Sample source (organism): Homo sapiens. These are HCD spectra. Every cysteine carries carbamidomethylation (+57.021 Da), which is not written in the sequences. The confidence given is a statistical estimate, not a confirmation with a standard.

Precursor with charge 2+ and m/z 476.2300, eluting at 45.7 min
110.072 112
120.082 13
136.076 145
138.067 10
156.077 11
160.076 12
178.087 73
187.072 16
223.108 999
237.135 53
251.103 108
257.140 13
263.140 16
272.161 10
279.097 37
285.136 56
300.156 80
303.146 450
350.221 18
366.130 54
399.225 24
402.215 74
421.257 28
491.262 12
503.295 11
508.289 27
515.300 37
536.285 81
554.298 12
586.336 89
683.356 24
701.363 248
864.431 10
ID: SYDALVHF, probability 0.90
Elemental formula: C45H62N10O13; Error: -4.6 ppm; Backbone bonds with an ion: 6 of 7; From protein: Receptor expression-enhancing protein 1 (REEP1, Q9H902); Protein positions: 114-121; Taxon: Homo sapiens; Order not shown by the fragments: H7-F8
Assigned peaks:
110.072 112 immonium H
120.082 13 immonium F
136.076 145 immonium Y
138.067 10 ?
156.077 11 ?
160.076 12 ?
178.087 73 ?
187.072 16 DA internal
223.108 999 a2
237.135 53 VH internal
251.103 108 b2
257.140 13 ?
263.140 16 ?
272.161 10 ?
279.097 37 YD internal
285.136 56 y2-H2O
300.156 80 DAL internal
303.146 450 y2
350.221 18 LVH internal
366.130 54 b3
399.225 24 DALV internal
402.215 74 y3
421.257 28 ALVH internal
491.262 12 ?
503.295 11 ?
508.289 27 ?
515.300 37 y4
536.285 81 ?
554.298 12 ?
586.336 89 y5
683.356 24 y6-H2O
701.363 248 y6
864.431 10 y7